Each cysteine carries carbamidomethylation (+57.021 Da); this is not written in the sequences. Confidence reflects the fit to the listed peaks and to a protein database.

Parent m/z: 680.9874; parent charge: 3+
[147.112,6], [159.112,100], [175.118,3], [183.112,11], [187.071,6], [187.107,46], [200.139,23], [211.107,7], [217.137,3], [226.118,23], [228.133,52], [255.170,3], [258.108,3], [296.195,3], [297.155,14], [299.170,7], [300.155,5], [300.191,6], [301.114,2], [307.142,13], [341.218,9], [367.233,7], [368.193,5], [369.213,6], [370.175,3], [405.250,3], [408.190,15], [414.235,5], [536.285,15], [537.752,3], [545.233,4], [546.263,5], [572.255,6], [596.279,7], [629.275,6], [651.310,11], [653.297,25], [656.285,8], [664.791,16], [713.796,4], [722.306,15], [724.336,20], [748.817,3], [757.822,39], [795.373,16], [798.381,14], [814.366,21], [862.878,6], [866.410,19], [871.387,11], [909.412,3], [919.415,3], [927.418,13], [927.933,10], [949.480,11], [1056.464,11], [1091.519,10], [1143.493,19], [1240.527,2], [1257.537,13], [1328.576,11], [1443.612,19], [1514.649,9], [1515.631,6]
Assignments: 147.112 (y1) | 307.142 (y2) | 408.190 (y3) | 536.285 (y4) | 651.310 (y5) | 798.381 (y6) | 927.418 (y7) | 1056.464 (y8) | 1143.493 (y9) | 572.255 (y9++) | 1257.537 (y10) | 629.275 (y10++) | 1328.576 (y11) | 664.791 (y11++) | 1443.612 (y12) | 722.306 (y12++) | 1514.649 (y13) | 757.822 (y13++) | 814.366 (y14++) | 871.387 (y15++) | 927.933 (y16++) | 187.107 (b2) | 300.191 (b3) | 414.235 (b4) | 909.412 (y7-H2O) | 656.285 (y11-NH3++) | 713.796 (y12-NH3++) | 748.817 (y13-H2O++) | 862.878 (y15-NH3++) | 919.415 (y16-NH3++) | 159.112 (a2) | 187.071 (internal AD) | 200.139 (internal LN-CO) | 228.133 (internal LN) | 258.108 (internal ADA) | 299.170 (internal NLA) | 300.155 (internal LAD) | 301.114 (internal DAN) | 341.218 (internal LNL)
Likeliest peptide: SVLNLADANSEEFDKTCK
Certainty: 0.99
Monoisotopic mass: 2039.9470 Da
Precursor mass error: -3.2 ppm
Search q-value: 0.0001
Protein: CTP synthase (TGGT1_299210, A0A125YWQ6)
Residues: 487-504
Taxon: Toxoplasma gondii
Measured neutral mass: 2039.940 Da
Stretches of unproven order: S1-V2

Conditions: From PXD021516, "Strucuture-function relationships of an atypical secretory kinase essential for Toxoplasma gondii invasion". Organism of origin: Toxoplasma gondii GT1. Protein digestion was performed with trypsin. Note that the instrument was Q Exactive Plus.